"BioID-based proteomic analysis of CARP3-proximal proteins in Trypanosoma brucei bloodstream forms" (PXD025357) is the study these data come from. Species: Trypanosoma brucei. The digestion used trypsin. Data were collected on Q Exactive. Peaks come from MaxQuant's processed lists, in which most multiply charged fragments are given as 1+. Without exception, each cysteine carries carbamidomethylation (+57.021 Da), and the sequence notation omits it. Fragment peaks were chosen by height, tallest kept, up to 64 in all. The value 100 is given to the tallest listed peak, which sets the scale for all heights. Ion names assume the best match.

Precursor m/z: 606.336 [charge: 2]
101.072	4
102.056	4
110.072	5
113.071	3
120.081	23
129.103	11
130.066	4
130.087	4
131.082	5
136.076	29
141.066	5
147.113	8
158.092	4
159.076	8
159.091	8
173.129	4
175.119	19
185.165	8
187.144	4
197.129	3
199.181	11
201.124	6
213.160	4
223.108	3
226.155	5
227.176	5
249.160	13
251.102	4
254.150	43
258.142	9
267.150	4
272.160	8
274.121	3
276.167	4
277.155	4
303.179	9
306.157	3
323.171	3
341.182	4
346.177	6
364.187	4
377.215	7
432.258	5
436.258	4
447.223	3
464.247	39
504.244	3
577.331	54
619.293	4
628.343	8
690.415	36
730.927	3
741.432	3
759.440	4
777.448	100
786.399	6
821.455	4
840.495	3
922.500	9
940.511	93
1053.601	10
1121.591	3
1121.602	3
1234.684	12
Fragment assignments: 175.119 = y1 | 276.167 = y2 | 377.215 = y3 | 464.247 = y4 | 577.331 = y5 | 690.415 = y6 | 777.448 = y7 | 940.511 = y8 | 1053.601 = y9 | 159.076 = b2 | 272.160 = b3 | 158.092 = y1-NH3 | 447.223 = y4-NH3 | 759.440 = y7-H2O | 922.500 = y8-H2O | 141.066 = b2-H2O | 254.150 = b3-H2O | 504.244 = b5-H2O | 131.082 = a2 | 173.129 = int SL-CO | 199.181 = int LL-CO | 201.124 = int SL | 223.108 = int YS-CO | 227.176 = int LL | 249.160 = int IY-CO | 251.102 = int YS | 277.155 = int IY | 346.177 = int IYS-H2O | 364.187 = int IYS | 136.076 = Y immonium
Peptide: GTIYSLLSTTR
Confidence: confident, 99%
Modified residues: none
Formula: C53H90N14O18
Cleavages seen: 9 of 10
Organism: Trypanosoma brucei